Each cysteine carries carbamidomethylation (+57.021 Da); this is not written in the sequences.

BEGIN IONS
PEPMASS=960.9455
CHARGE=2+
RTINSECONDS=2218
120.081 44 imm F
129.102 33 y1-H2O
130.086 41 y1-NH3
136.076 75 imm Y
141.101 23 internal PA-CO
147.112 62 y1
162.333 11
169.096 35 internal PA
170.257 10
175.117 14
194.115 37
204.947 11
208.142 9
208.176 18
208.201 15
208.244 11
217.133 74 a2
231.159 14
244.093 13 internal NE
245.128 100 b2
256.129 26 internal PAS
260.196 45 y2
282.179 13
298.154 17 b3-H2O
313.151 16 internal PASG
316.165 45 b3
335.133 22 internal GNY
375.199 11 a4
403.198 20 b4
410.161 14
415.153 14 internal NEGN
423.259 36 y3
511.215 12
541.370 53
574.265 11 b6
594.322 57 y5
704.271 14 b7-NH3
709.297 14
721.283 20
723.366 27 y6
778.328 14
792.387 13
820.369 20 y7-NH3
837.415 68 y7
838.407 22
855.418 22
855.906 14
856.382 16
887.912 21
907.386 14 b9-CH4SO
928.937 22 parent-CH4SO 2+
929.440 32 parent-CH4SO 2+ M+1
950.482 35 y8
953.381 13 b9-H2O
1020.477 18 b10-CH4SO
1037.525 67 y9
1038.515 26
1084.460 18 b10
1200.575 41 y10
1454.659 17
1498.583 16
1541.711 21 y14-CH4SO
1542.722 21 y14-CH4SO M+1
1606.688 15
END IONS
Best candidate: FPASGNM[Oxidation]YSINEGNYIK
Match probability: 0.99
PTMs: oxidation on M7; Theoretical neutral mass: 1919.8724 Da; Precursor mass error: +2.1 ppm; Matched intensity: 73%; Observed mass: 1919.876 Da

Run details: The peptides result from digestion with trypsin. Precursors were fragmented using HCD; instrument: Q Exactive.